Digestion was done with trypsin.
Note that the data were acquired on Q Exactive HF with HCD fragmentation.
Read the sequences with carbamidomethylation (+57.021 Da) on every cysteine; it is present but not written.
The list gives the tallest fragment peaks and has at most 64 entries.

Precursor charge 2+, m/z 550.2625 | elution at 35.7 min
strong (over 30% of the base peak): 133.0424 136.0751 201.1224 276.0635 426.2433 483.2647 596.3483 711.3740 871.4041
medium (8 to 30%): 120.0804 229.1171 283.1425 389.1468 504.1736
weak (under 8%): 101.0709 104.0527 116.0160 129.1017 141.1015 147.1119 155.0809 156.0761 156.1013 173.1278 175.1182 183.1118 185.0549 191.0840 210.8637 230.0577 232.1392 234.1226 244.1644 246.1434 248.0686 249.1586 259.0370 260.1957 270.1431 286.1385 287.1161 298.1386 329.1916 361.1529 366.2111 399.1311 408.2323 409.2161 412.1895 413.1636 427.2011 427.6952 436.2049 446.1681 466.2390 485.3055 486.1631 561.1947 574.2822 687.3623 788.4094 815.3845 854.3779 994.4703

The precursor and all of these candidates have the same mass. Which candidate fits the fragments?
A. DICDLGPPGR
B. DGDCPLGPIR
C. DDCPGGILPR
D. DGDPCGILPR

A

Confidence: 99%
Annotation: C(cam) immonium (133.0424), int GP (155.0809), y(1) (175.1182), a(2) (201.1224), b(2) (229.1171), y(2) (232.1392), int CD-28 (248.0686), int CD (276.0635), int DLG (286.1385), y(3) (329.1916), a(3) (361.1529), b(3) (389.1468), y(4)-18 (408.2323), y(4)-17 (409.2161), y(4) (426.2433), y(8)-18^2+ (427.2011), y(8)-17^2+ (427.6952), y(8)^2+ (436.2049), int CDLG (446.1681), y(5)-17 (466.2390), y(5) (483.2647), b(4)-18 (486.1631), b(4) (504.1736), y(6) (596.3483), y(7) (711.3740), y(8)-17 (854.3779), y(8) (871.4041)